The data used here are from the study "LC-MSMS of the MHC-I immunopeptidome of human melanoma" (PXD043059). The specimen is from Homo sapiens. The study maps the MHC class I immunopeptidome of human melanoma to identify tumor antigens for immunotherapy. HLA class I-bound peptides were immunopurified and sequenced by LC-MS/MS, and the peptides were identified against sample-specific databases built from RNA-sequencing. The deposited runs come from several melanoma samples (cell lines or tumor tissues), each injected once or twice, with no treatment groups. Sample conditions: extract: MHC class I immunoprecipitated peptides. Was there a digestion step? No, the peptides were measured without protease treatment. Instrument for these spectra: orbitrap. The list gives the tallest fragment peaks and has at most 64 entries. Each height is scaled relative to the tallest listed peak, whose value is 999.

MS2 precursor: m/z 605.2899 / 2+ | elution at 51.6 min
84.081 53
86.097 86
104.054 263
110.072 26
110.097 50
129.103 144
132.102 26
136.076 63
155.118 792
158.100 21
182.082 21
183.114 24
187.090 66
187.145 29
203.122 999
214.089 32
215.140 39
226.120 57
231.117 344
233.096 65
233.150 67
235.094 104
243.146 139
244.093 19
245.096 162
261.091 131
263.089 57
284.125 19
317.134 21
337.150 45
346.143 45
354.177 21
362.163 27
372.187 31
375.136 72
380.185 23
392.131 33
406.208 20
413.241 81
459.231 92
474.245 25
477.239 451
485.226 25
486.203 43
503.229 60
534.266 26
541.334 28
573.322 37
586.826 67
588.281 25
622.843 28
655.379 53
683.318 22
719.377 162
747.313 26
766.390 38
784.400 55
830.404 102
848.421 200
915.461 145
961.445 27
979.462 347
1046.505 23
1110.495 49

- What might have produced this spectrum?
  VMMENKPM(+15.99)TL (almost certain)

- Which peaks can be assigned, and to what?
  84.081 = imm(K-NH3), 86.097 = imm(L/I), 104.054 = imm(M), 132.102 = y1, 203.122 = a2, 215.140 = y2-H2O, 231.117 = b2, 233.096 = internal ME-CO, 233.150 = y2, 235.094 = internal MM-CO, 243.146 = internal NK, 244.093 = internal EN, 245.096 = internal PM(+15.99), 261.091 = internal ME, 263.089 = internal MM, 346.143 = internal PM(+15.99)T, 354.177 = internal ENK-H2O, 372.187 = internal ENK, 375.136 = internal MEN, 380.185 = y3, 392.131 = internal MME, 413.241 = y4-CH4SO, 459.231 = y4-H2O, 477.239 = y4, 503.229 = internal MENK, 541.334 = y5-CH4SO, 655.379 = y6-CH4SO, 719.377 = y6, 848.421 = y7, 915.461 = y8-CH4SO, 961.445 = y8-H2O, 979.462 = y8, 1046.505 = y9-CH4SO, 1110.495 = y9

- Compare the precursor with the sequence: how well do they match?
  Theory gives m/z 605.2874; the error is then +4.1 ppm.

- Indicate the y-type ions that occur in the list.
  y1, y2, y3, y4, y6, y7, y8 and y9.